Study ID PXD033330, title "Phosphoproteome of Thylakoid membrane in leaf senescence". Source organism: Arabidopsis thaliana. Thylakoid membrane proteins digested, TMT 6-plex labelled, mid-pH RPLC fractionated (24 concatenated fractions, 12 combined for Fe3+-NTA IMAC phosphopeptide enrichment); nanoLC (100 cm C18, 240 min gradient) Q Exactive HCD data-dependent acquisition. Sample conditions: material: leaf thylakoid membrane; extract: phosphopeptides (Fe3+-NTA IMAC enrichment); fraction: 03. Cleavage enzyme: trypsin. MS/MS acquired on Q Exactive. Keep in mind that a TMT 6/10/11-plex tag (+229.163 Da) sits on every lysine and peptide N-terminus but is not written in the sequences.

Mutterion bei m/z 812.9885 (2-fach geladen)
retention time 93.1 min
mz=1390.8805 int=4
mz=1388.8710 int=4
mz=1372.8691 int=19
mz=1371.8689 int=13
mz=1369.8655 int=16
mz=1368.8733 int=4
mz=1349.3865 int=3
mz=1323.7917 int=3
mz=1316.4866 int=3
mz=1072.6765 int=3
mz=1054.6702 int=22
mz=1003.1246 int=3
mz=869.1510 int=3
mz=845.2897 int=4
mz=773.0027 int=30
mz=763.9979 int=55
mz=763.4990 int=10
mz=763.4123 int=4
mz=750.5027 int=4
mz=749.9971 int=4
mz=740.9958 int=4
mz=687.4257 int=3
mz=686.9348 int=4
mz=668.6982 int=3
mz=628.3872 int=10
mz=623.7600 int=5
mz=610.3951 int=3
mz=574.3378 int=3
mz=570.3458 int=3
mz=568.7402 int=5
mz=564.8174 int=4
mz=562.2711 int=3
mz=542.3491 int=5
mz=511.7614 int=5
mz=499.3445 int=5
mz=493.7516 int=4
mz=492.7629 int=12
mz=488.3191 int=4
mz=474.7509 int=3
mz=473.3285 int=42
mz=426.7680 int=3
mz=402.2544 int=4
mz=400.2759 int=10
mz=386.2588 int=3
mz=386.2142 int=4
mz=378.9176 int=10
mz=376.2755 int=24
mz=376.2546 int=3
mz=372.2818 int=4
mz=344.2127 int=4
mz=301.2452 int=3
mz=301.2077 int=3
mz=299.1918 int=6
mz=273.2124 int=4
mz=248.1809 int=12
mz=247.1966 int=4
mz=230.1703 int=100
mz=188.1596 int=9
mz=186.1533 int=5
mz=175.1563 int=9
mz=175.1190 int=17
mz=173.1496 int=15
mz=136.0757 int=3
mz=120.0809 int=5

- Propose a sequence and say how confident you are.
  GLVEKS[+79.9663]PK
Est. probability: 99%

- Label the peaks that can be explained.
  cleaved tag = 230.1703, a2 = 372.2818, y1 = 376.2755, b2 = 400.2759, y2 = 473.3285, b3 = 499.3445, y3-H3PO4 = 542.3491, b4 = 628.3872, parent-H3PO4++ = 763.9979, b6-H3PO4 = 1054.6702

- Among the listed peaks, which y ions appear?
  y1 and y2.

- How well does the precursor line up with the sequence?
  The error is +3.4 ppm, given a calculated m/z of 812.9857.

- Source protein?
  PHD finger family protein (At3g08020, Q0WKW1), residues 409 to 416 (not unique: other genes encoding it, 5).

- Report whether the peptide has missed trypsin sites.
  Missed cleavage count: 1; located after K5.